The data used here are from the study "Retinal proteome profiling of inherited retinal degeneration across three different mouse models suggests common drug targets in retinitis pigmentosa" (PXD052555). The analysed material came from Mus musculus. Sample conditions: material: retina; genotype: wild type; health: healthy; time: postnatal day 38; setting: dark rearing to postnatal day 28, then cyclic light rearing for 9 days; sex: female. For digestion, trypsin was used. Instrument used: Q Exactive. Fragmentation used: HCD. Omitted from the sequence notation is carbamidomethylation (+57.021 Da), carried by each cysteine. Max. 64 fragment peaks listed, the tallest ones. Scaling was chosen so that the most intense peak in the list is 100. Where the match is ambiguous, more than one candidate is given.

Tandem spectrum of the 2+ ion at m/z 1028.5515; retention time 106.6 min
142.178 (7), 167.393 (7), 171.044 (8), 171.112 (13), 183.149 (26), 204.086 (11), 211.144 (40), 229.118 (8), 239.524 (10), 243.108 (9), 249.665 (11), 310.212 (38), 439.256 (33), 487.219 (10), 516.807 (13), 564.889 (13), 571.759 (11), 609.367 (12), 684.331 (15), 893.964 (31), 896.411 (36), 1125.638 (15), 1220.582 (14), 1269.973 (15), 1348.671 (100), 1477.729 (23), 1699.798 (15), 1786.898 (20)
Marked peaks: y6 (684.331) | y8 (896.411) | y12 (1348.671) | y16 2+ (893.964) | b2 (171.112) | internal PI-CO (183.149) | internal PI (211.144) | internal VE (229.118) | internal IVP (310.212) | internal PIVE (439.256)
Candidate sequences: {"GIVPIVEPEILPDGDHDLK": "high, 90%"}
Formula: C93H150N22O30; Mass error: -0.2 ppm; Intensity explained: 61%; Backbone bonds with an ion: 5 of 18; Precursor neutral mass: 2055.088 Da; Specificity: one end was not made by the enzyme; Order not fixed by the main ion series: G1-I2, P4-E7, P8-L11, P12-D13, G14-K19